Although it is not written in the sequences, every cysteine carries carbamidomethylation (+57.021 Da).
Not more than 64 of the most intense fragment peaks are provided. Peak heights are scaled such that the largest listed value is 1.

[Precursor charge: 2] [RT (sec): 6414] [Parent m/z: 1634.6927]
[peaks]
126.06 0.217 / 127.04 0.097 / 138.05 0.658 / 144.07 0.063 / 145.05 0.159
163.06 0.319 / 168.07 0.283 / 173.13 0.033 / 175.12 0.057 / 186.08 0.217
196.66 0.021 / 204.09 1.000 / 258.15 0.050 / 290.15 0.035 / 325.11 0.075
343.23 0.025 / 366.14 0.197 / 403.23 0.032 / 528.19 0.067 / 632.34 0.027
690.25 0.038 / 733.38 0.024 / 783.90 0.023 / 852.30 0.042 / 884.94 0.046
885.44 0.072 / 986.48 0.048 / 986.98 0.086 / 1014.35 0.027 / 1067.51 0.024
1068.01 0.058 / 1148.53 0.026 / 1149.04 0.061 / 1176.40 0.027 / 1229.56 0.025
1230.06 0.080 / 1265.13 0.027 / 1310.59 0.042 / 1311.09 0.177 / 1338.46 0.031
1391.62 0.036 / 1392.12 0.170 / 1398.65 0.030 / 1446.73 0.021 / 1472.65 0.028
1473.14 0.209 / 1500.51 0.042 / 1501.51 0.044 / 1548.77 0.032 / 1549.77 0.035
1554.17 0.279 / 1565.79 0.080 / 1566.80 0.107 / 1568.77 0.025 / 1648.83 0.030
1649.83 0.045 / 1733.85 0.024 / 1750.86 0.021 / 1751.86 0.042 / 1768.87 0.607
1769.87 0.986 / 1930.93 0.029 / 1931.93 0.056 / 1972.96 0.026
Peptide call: SIGISNFN[+1702.5813]TTQIDR (prob. 90%)
Modified residues: an N-glycan of composition HexNAc2Hex8 on N8
Monoisotopic mass: 3267.3659 Da
Precursor error: +1.5 ppm
Intensity explained: 65%
Observed mass: 3267.371 Da
Fragment assignments: HexNAc oxonium at 204.09, Y1 M+1 at 1769.87, HexNAc fragment oxonium at 138.05, Y1 at 1768.87, HexNAc-2H2O oxonium at 168.07, HexNAc-H2O oxonium at 186.08, HexHexNAc oxonium at 366.14, Y0 M+1 at 1566.80, Y2++ M+1 at 986.98, Y0 at 1565.79, Y1++ M+1 at 885.44, Hex2HexNAc oxonium at 528.19, HexNAc fragment oxonium at 144.07, Y4++ M+1 at 1149.04, Y3++ M+1 at 1068.01, y1 at 175.12, b3 at 258.15, Y2++ at 986.48, Y1++ at 884.94, y2 at 290.15, a2 at 173.13, y3 at 403.23, y5 at 632.34, Y4++ at 1148.53, Y5++ at 1229.56, y6 at 733.38, Y3++ at 1067.51

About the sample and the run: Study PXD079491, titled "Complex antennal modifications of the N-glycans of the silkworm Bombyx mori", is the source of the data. Source species: Bombyx mori. The study characterises the N-glycome and N-glycoproteome of the silkworm Bombyx mori larvae and pupae, including virus-susceptible and virus-resistant strains, and finds glucuronylated and phosphorylcholine-modified glycans. The deposited run is a HILIC-enriched tryptic glycopeptide sample used to identify which proteins carry these glycans. Recorded for this sample: extract: HILIC glycopeptide enrichment, trypsin in-solution digest. Digested with trypsin. Acquisition details: instrument Q Exactive HF, fragmentation HCD.